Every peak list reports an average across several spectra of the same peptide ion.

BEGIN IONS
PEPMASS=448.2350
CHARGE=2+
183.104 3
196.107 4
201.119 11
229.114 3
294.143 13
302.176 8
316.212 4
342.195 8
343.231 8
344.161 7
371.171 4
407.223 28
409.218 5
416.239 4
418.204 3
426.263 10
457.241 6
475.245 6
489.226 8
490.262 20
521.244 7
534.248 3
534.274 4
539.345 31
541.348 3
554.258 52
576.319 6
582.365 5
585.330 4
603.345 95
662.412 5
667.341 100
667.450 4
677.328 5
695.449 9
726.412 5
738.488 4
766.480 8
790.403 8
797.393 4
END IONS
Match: DILM(+15.99)IM(+15.99)K
Estimated probability: 50%
Other candidates: DLLM(+15.99)IM(+15.99)K (50%)
Ions assigned under the best match: 201.12 = a2+; 229.11 = b2+; 294.14 = y2+; 342.20 = b3+; 343.23 = y3-CH4SO+; 407.22 = y3+; 489.23 = b4+; 490.26 = y4-CH4SO+; 521.24 = int(LM(+15.99)IM(+15.99)); 554.26 = y4+; 603.35 = y5-CH4SO+; 667.34 = y5+

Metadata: Sample: Zea mays. Peptide fragmentation: CID.